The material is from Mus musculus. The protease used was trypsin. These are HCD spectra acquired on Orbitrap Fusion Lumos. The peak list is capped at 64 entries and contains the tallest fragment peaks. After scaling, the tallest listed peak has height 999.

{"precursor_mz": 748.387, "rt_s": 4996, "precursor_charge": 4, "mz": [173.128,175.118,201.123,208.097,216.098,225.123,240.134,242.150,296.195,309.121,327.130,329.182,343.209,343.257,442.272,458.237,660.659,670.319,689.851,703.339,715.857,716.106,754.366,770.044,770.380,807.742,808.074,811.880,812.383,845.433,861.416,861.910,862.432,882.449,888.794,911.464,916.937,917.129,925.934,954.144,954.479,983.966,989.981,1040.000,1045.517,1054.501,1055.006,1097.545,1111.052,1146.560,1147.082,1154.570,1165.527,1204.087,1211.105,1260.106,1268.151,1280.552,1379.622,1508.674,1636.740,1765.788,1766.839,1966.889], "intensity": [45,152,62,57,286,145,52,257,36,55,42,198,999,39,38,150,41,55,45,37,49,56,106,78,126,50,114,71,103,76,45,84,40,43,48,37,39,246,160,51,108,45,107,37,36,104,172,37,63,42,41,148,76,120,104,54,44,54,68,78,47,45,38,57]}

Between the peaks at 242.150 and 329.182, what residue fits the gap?
A residue mass of 87.032, that of serine (S), matches the observed gap of 87.032.

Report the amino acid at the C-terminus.
Residue: arginine (R).

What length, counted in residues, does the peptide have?
Its length is 25 residues.

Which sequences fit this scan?
LQSQLLSIEKEVDEYKNFRPDDPAR
Probability: 0.99
Next best: none in contention

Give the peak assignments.
175.118 y1 | 343.209 y3 | 458.237 y4 | 670.319 y6 | 689.851 y11^2 | 754.366 y12^2 | 811.880 y13^2 | 861.416 y14^2 | 925.934 y15^2 | 989.981 y16^2 | 1054.501 y17^2 | 703.339 y17^3 | 1111.052 y18^2 | 1154.570 y19^2 | 770.044 y19^3 | 1211.105 y20^2 | 807.742 y20^3 | 845.433 y21^3 | 917.129 y23^3 | 242.150 b2 | 329.182 b3 | 916.937 y15-H2O^2 | 225.123 b2-NH3 | 173.128 int LS-CO | 201.123 int LS | 216.098 int QS | 770.380 y19^3+i | 808.074 y20^3+i | 812.383 y13^2+i | 861.910 y14^2+i | 1055.006 y17^2+i

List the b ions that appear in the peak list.
b2 and b3.

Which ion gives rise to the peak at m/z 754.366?
m/z 754.366 is y12^2: the last 12 residues (EYKNFRPDDPAR), charge 2+.

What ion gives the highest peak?
The m/z 343.209 peak is y3, meaning the last 3 residues (PAR), charge 1+.

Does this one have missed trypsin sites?
The peptide has 2, after K10 and K16.